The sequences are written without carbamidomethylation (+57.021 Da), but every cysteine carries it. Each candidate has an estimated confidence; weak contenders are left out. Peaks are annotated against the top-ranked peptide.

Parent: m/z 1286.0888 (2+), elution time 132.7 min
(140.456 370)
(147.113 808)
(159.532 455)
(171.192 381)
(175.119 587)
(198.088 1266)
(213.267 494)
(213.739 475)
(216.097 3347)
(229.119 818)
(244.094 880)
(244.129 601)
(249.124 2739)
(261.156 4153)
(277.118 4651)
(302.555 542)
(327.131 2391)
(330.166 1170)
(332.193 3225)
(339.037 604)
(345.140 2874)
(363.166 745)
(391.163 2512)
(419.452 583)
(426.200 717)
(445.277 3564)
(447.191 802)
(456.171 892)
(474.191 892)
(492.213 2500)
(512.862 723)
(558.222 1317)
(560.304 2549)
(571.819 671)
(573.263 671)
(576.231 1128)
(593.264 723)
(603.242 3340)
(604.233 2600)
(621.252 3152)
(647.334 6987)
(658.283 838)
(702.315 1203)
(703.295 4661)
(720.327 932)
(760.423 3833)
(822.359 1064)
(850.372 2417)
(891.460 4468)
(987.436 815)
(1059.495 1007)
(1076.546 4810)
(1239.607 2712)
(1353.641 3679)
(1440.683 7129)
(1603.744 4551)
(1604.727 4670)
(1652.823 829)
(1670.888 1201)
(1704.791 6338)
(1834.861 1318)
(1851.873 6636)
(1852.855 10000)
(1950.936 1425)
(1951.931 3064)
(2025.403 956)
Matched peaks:
ion	m/z
y(1)	147.113
y(2)	261.156
y(3)	332.193
y(4)	445.277
y(5)	560.304
y(6)	647.334
y(7)	760.423
y(8)	891.460
y(10)	1076.546
y(11)	1239.607
y(12)	1353.641
y(13)	1440.683
y(14)	1603.744
y(15)	1704.791
y(16)	1851.873
y(17)	1950.936
b(2)	277.118
b(3)	391.163
b(4)	492.213
b(5)	621.252
b(6)	720.327
y(2)-NH3	244.129
b(5)-H2O	603.242
b(5)-NH3	604.233
b(6)-H2O	702.315
b(6)-NH3	703.295
b(7)-NH3	850.372
a(2)	249.124
a(3)	363.166
NT-H2O internal	198.088
NT internal	216.097
EV internal	229.119
EN internal	244.094
ENT-H2O internal	327.131
TEV internal	330.166
ENT internal	345.140
MLSD internal	447.191
y(17) isotope	1951.931
Top candidate: FENTEVFTYSNYGQMLSDLANK (secure)
Precursor error: -0.2 ppm
Explained intensity: 77%
From protein: Uncharacterized protein (Bd2223, Q6ML03)
Measured neutral mass: 2570.163 Da
Residues whose order the peaks leave open: F1-E2, G13-Q14

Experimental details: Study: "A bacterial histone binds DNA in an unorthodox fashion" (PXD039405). Sample conditions: organism: Bdellovibrio bacteriovorus; material: cells; extract: whole cell extract; method: Q Exactive, HCD, 120 min gradient. Proteolytic enzyme: trypsin. Acquired with HCD fragmentation.